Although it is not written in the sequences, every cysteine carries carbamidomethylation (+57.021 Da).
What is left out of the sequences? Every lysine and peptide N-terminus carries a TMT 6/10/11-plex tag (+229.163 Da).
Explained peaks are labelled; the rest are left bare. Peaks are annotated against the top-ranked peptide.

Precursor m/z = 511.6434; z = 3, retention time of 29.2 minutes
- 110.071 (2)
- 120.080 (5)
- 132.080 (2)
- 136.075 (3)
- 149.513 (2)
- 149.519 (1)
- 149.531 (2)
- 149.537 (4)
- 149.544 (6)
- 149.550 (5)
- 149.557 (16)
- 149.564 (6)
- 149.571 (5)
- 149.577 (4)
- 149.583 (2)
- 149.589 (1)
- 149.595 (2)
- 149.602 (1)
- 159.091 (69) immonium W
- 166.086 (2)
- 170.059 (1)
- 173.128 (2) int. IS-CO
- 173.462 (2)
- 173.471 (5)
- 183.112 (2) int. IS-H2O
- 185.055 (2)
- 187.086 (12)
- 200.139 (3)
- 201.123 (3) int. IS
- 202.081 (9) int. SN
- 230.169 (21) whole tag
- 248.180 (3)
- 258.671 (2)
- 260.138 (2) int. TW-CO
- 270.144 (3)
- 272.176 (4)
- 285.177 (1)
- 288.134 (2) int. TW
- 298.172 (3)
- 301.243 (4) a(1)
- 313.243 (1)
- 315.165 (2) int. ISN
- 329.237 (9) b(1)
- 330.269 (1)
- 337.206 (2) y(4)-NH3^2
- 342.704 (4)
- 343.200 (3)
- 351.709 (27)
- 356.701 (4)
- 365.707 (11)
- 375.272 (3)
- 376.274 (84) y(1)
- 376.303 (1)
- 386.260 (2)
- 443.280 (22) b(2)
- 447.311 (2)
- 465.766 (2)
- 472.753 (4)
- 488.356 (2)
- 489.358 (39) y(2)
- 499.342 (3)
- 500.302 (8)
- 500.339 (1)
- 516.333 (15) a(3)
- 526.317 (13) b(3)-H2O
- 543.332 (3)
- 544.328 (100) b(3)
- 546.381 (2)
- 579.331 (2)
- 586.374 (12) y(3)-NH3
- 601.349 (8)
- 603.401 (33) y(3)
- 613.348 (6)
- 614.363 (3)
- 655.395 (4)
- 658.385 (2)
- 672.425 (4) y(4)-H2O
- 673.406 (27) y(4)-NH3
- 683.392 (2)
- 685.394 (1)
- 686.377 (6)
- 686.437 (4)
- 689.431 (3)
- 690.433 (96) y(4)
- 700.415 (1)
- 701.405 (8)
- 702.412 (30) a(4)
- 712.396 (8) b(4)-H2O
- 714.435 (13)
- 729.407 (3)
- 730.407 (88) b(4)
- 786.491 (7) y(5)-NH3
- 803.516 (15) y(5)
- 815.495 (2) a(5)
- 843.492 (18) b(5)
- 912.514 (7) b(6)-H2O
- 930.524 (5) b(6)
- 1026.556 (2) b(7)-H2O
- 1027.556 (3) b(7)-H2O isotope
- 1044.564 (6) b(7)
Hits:
- VNTWISNLK (0.99)
Explained intensity: 74%
Bond coverage: 8 of 8
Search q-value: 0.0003
Species: Chaetomium thermophilum
Residues whose order the peaks leave open: none

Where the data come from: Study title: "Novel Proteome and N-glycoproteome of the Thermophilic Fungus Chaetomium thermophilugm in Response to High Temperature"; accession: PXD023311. The specimen is from Thermochaetoides thermophila. Sample details: strain: CGMCC 3.17990; material: mycelium; medium: CCM medium; time: 3 days growth; temperature: 30, 50 and 55 °C mixed in one TMT set; fraction: 13. Proteins were proteolysed with trypsin. MS instrument: Q Exactive Plus | fragmentation: HCD.